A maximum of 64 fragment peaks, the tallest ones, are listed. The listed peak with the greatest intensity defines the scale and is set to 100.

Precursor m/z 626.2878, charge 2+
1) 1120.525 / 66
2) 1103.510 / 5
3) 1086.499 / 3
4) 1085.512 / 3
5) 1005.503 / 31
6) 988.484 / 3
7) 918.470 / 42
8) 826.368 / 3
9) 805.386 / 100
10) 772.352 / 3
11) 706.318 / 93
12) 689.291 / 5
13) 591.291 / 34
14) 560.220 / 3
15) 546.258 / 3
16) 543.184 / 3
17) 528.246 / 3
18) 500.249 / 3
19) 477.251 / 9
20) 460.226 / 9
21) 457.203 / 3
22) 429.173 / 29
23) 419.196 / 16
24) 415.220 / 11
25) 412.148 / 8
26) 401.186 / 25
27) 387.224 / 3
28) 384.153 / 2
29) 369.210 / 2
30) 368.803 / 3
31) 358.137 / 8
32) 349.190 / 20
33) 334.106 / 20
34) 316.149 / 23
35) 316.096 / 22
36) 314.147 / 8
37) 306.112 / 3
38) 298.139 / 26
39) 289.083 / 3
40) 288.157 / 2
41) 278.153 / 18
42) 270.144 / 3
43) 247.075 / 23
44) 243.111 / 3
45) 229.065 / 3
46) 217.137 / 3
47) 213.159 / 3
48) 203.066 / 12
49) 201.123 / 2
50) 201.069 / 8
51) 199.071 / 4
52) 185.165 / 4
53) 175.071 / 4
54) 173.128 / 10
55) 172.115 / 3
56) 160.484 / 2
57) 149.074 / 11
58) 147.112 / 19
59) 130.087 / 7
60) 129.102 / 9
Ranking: {"MN[Deamidated]SLVN[Deamidated]NQAMK": "95%"}
Modifications: deamidation on N2 and deamidation on N6 | Chemical formula: C50H86N14O19S2 | Explained intensity: 85% | Precursor neutral mass: 1250.561 Da | Residues the ladder does not order: none
Marked peaks: y1 147.112, y2 278.153, y3 349.190, y4 477.251, y5 591.291, y6 706.318, y7 805.386, y8 918.470, y9 1005.503, y10 1120.525, b2 247.075, b3 334.106, b5 546.258, y1-H2O 129.102, y1-NH3 130.087, y4-NH3 460.226, y6-NH3 689.291, y9-NH3 988.484, y10-NH3 1103.510, b2-H2O 229.065, b3-H2O 316.096, b5-H2O 528.246, a3 306.112, int(SL-CO) 173.128, int(N[Deamidated]S-CO) 175.071, int(LV-CO) 185.165, int(SL) 201.123, int(N[Deamidated]S) 203.066, int(LV) 213.159, int(N[Deamidated]SL-H2O) 298.139, int(NQA) 314.147, int(N[Deamidated]SL) 316.149, int(N[Deamidated]NQ) 358.137, int(N[Deamidated]SLV) 415.220, int(N[Deamidated]NQA) 429.173, int(VN[Deamidated]NQ) 457.203

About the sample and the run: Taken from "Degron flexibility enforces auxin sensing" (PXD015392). Derived from Arabidopsis thaliana. Proteins were proteolysed with trypsin. Spectra were acquired on Q Exactive Plus.